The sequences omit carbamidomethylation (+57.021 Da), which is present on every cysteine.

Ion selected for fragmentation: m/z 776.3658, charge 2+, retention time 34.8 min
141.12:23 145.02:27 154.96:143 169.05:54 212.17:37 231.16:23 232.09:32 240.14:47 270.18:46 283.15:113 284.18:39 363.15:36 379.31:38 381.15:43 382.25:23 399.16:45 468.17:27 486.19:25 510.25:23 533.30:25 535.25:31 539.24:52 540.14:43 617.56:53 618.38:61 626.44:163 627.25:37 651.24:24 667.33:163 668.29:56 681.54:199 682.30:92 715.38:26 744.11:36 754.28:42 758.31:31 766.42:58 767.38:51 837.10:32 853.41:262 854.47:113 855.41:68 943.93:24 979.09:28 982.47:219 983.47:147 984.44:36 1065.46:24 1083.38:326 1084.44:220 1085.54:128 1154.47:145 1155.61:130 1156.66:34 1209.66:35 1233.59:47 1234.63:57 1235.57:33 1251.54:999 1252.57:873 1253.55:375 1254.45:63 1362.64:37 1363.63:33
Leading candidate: ATQPATESVQCFGR
How sure: secure
Modifications: only the fixed ones; Precursor error: +1.5 ppm; Intensity explained: 72%; Bond coverage: 10 of 13; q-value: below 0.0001; Neutral mass: 1550.717 Da; Order not shown by the fragments: A1-Q3, G13-R14
Peak assignments:
145.02,a2
154.96,b2-H2O
232.09,y2
283.15,b3-H2O
379.31,y3
381.15,b4-NH3
539.24,y4
626.44,y11++
667.33,y5
668.29,y5 isotope
681.54,y12-H2O++
766.42,y6
853.41,y7
854.47,y7 isotope
982.47,y8
983.47,y8 isotope
1065.46,y9-H2O
1083.38,y9
1084.44,y9 isotope
1154.47,y10
1155.61,y10 isotope
1233.59,y11-H2O
1234.63,y11-NH3
1235.57,y11-NH3 isotope
1251.54,y11
1252.57,y11 isotope
1362.64,y12-NH3
1363.63,y12-NH3 isotope

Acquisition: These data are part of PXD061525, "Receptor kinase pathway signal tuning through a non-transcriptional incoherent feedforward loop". Sampled organism(s): Arabidopsis thaliana. Sample details: treatment: CLE45 peptide; material: roots; dose: 20 nM; time: 3 h treatment; extract: anti-GFP immunoprecipitate, gel lane 15-250 kDa. The protease used was trypsin. Instrument | Orbitrap Fusion. Fragment tolerance: 0.5 m/z.